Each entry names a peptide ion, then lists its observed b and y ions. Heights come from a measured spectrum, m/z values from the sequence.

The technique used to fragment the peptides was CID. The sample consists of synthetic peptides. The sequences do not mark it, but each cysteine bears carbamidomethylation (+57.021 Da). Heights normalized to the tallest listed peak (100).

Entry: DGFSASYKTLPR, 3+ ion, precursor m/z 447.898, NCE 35
(173.056,6%) = b2;
(272.172,12%) = y2;
(307.703,2%) = y5^2+;
(320.124,9%) = b3;
(385.256,3%) = y3;
(389.235,7%) = y6^2+;
(407.156,2%) = b4;
(428.695,3%) = b8^2+;
(432.751,16%) = y7^2+;
(468.269,22%) = y8^2+;
(486.303,10%) = y4;
(511.785,100%) = y9^2+;
(535.761,5%) = b10^2+;
(565.225,2%) = b6;
(585.319,47%) = y10^2+;
(613.830,4%) = y11^2+;
(614.398,4%) = y5

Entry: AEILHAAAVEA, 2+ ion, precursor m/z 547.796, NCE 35
(201.087,26%) = b2;
(219.098,18%) = y2;
(314.171,2%) = b3;
(318.166,5%) = y3;
(389.203,5%) = y4;
(438.751,21%) = b9^2+;
(447.756,3%) = y9^2+;
(460.240,2%) = y5;
(503.272,76%) = b10^2+;
(512.277,4%) = y10^2+;
(531.277,4%) = y6;
(564.314,2%) = b5;
(635.351,1%) = b6;
(668.336,2%) = y7;
(706.388,12%) = b7;
(777.425,20%) = b8;
(781.420,3%) = y8;
(876.494,100%) = b9;
(894.504,3%) = y9;
(1005.536,2%) = b10

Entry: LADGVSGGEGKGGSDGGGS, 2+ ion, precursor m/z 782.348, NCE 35
(300.155,5%) = b3;
(357.177,5%) = b4;
(392.141,5%) = y5;
(456.245,18%) = b5;
(479.173,5%) = y6;
(536.195,4%) = y7;
(543.277,8%) = b6;
(554.729,7%) = y14^2+;
(593.216,17%) = y8;
(600.299,6%) = b7;
(604.263,2%) = y15^2+;
(632.774,8%) = y16^2+;
(644.294,6%) = b15^2+;
(657.320,4%) = b8;
(672.805,10%) = b16^2+;
(690.287,22%) = y17^2+;
(701.316,9%) = b17^2+;
(721.311,17%) = y9;
(725.806,11%) = y18^2+;
(729.826,13%) = b18^2+;
(786.363,3%) = b9;
(843.384,4%) = b10;
(907.375,8%) = y11;
(964.397,16%) = y12;
(971.479,22%) = b11;
(1021.418,40%) = y13;
(1028.501,6%) = b12;
(1085.522,6%) = b13;
(1108.450,100%) = y14;
(1172.554,15%) = b14;
(1207.519,3%) = y15;
(1264.540,6%) = y16;
(1287.581,12%) = b15;
(1344.603,2%) = b16;
(1379.567,2%) = y17

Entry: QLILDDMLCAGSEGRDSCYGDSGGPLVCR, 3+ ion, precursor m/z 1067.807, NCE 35
(335.150,6%) = y2;
(355.234,8%) = b3;
(423.219,1%) = y8^2+;
(434.218,3%) = y3;
(509.243,4%) = y10^2+;
(583.345,4%) = b5;
(590.774,4%) = y11^2+;
(644.355,16%) = y5;
(670.790,3%) = y12^2+;
(698.372,6%) = b6;
(701.376,8%) = y6;
(714.306,3%) = y13^2+;
(758.398,13%) = y7;
(829.412,6%) = b7;
(830.395,8%) = b15^2+;
(845.430,55%) = y8;
(849.870,10%) = y15^2+;
(878.380,53%) = y16^2+;
(931.425,5%) = b17^2+;
(942.496,22%) = b8;
(960.457,16%) = y9;
(986.418,29%) = y18^2+;
(1011.440,11%) = b18^2+;
(1014.929,70%) = y19^2+;
(1017.478,28%) = y10;
(1050.447,60%) = y20^2+;
(1102.527,8%) = b9;
(1121.482,15%) = b20^2+;
(1130.462,100%) = y21^2+;
(1173.564,8%) = b10;
(1178.996,8%) = b21^2+;
(1180.542,16%) = y11;
(1187.005,43%) = y22^2+;
(1222.512,4%) = b22^2+;
(1230.586,6%) = b11;
(1251.022,3%) = b23^2+;
(1252.525,52%) = y23^2+;
(1279.533,6%) = b24^2+;
(1310.038,79%) = y24^2+;
(1317.618,3%) = b12;
(1328.060,4%) = b25^2+;
(1340.572,6%) = y12;
(1367.552,80%) = y25^2+;
(1384.602,5%) = b26^2+;
(1424.094,97%) = y26^2+;
(1427.604,13%) = y13;
(1434.136,6%) = b27^2+;
(1446.660,6%) = b13;
(1480.636,91%) = y27^2+;
(1503.682,2%) = b14;
(1514.151,5%) = b28^2+;
(1537.178,2%) = y28^2+;
(1542.631,3%) = y14;
(1659.783,2%) = b15;
(1774.810,2%) = b16

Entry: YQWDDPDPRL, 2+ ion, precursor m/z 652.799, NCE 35
(292.129,28%) = b2;
(385.256,100%) = y3;
(478.208,7%) = b3;
(507.238,3%) = y8^2+;
(571.267,2%) = y9^2+;
(587.252,5%) = b9^2+;
(593.235,7%) = b4;
(597.336,34%) = y5;
(708.262,32%) = b5;
(712.362,10%) = y6;
(827.389,15%) = y7;
(920.342,60%) = b7;
(1013.469,56%) = y8

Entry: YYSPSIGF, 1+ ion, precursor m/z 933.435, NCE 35
(327.134,1%) = b2;
(336.192,3%) = y3;
(414.166,2%) = b3;
(511.219,2%) = b4;
(520.277,100%) = y5;
(598.251,3%) = b5;
(711.335,54%) = b6;
(768.356,22%) = b7

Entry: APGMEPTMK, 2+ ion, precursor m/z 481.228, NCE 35
(169.097,4%) = b2;
(226.119,2%) = b3;
(357.159,4%) = b4;
(397.183,2%) = y7^2+;
(445.709,100%) = y8^2+;
(476.254,2%) = y4;
(605.296,9%) = y5;
(736.337,3%) = y6;
(793.358,31%) = y7;
(815.343,4%) = b8;
(890.411,2%) = y8

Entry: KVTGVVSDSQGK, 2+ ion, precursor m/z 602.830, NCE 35
(204.134,4%) = y2;
(228.171,7%) = b2;
(311.146,1%) = y6^2+;
(329.218,5%) = b3;
(332.193,1%) = y3;
(386.240,2%) = b4;
(419.225,40%) = y4;
(485.308,20%) = b5;
(529.777,3%) = b11^2+;
(534.252,7%) = y5;
(584.377,20%) = b6;
(621.284,32%) = y6;
(671.409,3%) = b7;
(720.352,57%) = y7;
(786.436,35%) = b8;
(819.421,10%) = y8;
(873.468,3%) = b9;
(876.442,28%) = y9;
(977.490,100%) = y10;
(1001.526,7%) = b10;
(1058.548,7%) = b11;
(1076.558,39%) = y11

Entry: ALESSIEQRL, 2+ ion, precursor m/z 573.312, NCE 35
(185.128,15%) = b2;
(288.203,16%) = y2;
(314.171,13%) = b3;
(373.214,2%) = y6^2+;
(401.203,9%) = b4;
(416.262,28%) = y3;
(416.730,6%) = y7^2+;
(481.251,30%) = y8^2+;
(488.235,14%) = b5;
(507.764,100%) = b9^2+;
(537.793,6%) = y9^2+;
(545.304,94%) = y4;
(601.319,12%) = b6;
(658.388,34%) = y5;
(730.362,11%) = b7;
(745.420,24%) = y6;
(832.452,40%) = y7;
(858.420,9%) = b8;
(961.495,23%) = y8;
(1014.521,2%) = b9

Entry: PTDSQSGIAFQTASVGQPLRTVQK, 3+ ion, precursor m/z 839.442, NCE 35
(275.171,2%) = y2;
(314.135,6%) = b3;
(372.740,4%) = y6^2+;
(374.240,2%) = y3;
(401.167,6%) = b4;
(421.266,2%) = y7^2+;
(475.287,3%) = y4;
(485.296,2%) = y8^2+;
(513.806,4%) = y9^2+;
(529.225,7%) = b5;
(563.341,4%) = y10^2+;
(606.857,6%) = y11^2+;
(616.257,10%) = b6;
(631.389,6%) = y5;
(642.375,6%) = y12^2+;
(673.279,8%) = b7;
(692.899,9%) = y13^2+;
(744.473,10%) = y6;
(756.928,14%) = y14^2+;
(786.363,26%) = b8;
(830.462,51%) = y15^2+;
(857.400,10%) = b9;
(865.981,54%) = y16^2+;
(922.523,27%) = y17^2+;
(951.034,68%) = y18^2+;
(969.584,9%) = y8;
(994.550,100%) = y19^2+;
(1004.468,4%) = b10;
(1021.519,6%) = b20^2+;
(1026.605,23%) = y9;
(1058.579,25%) = y20^2+;
(1072.043,4%) = b21^2+;
(1102.095,46%) = y21^2+;
(1121.577,12%) = b22^2+;
(1125.674,10%) = y10;
(1132.527,5%) = b11;
(1159.609,79%) = y22^2+;
(1185.606,12%) = b23^2+;
(1210.132,25%) = y23^2+;
(1212.706,6%) = y11;
(1233.575,2%) = b12;
(1283.743,4%) = y12;
(1304.612,2%) = b13;
(1384.791,3%) = y13;
(1391.644,2%) = b14;
(1512.849,2%) = y14

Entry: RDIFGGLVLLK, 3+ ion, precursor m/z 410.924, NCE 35
(147.113,9%) = y1;
(236.678,16%) = y4^2+;
(260.197,20%) = y2;
(266.648,32%) = b4^2+;
(272.135,3%) = b2;
(293.220,15%) = y5^2+;
(295.158,32%) = b5^2+;
(321.731,33%) = y6^2+;
(323.669,20%) = b6^2+;
(350.242,100%) = y7^2+;
(373.281,61%) = y3;
(380.211,66%) = b7^2+;
(385.219,96%) = b3;
(423.776,16%) = y8^2+;
(429.745,44%) = b8^2+;
(472.349,94%) = y4;
(486.287,31%) = b9^2+;
(532.288,53%) = b4;
(542.829,31%) = b10^2+;
(585.433,14%) = y5;
(589.309,20%) = b5;
(642.455,23%) = y6;
(646.331,39%) = b6;
(699.476,72%) = y7;
(759.415,22%) = b7;
(858.483,4%) = b8;
(971.567,3%) = b9

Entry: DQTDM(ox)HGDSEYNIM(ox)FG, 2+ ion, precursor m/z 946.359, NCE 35
(370.143,23%) = y3;
(460.167,2%) = b4;
(483.227,8%) = y4;
(597.270,7%) = y5;
(607.203,2%) = b5;
(705.249,5%) = b12^2+;
(744.262,5%) = b6;
(760.333,12%) = y6;
(761.791,16%) = b13^2+;
(774.292,1%) = y13^2+;
(801.283,1%) = b7;
(824.816,5%) = y14^2+;
(835.309,100%) = b14^2+;
(889.376,6%) = y7;
(908.843,70%) = b15^2+;
(916.310,11%) = b8;
(976.408,4%) = y8;
(1003.342,5%) = b9;
(1132.385,22%) = b10;
(1148.456,2%) = y10;
(1285.515,1%) = y11;
(1295.448,30%) = b11;
(1409.491,18%) = b12;
(1432.551,3%) = y12;
(1522.575,62%) = b13;
(1547.578,2%) = y13;
(1648.625,2%) = y14;
(1669.610,3%) = b14